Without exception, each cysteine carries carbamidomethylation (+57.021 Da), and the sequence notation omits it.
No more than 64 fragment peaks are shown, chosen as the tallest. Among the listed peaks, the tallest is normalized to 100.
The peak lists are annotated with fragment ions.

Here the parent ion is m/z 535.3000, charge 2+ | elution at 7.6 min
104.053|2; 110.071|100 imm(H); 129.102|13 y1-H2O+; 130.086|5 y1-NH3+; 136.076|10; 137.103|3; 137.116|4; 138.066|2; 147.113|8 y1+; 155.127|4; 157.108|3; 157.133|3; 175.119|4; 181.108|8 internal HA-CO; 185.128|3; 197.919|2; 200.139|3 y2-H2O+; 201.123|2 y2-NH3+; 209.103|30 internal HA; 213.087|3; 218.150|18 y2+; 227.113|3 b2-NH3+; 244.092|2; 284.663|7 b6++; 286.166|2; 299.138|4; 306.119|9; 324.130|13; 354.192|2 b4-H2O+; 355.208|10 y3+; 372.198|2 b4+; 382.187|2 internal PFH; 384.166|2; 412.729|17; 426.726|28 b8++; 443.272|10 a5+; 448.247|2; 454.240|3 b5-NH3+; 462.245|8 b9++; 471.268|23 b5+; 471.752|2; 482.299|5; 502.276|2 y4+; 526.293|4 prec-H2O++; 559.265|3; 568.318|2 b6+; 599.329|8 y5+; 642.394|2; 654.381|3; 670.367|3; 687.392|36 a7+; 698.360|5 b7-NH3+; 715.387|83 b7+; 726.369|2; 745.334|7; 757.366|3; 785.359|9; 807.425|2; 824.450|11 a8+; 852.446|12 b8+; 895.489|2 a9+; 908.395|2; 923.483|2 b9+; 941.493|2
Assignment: RSAGVPFHAK, 99%
Modifications: none
Formula: C48H76N16O12
Calculated mass: 1068.5829 Da
Precursor error: +2.4 ppm
Backbone bonds with an ion: 6 of 9
Taxon: Homo sapiens
Neutral mass: 1068.585 Da
Residues the ladder does not order: R1-G4

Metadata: The specimen is from Homo sapiens. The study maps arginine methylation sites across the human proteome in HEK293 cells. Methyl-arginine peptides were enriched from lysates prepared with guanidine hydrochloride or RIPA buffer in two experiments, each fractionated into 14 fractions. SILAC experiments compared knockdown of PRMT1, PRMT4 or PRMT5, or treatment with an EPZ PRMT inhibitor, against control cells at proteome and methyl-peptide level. Sample conditions: strain: HEK293; material: cells; extract: total proteome; method: SILAC labelling; fraction: 06. Protein cleavage by trypsin. Fragmentation | HCD.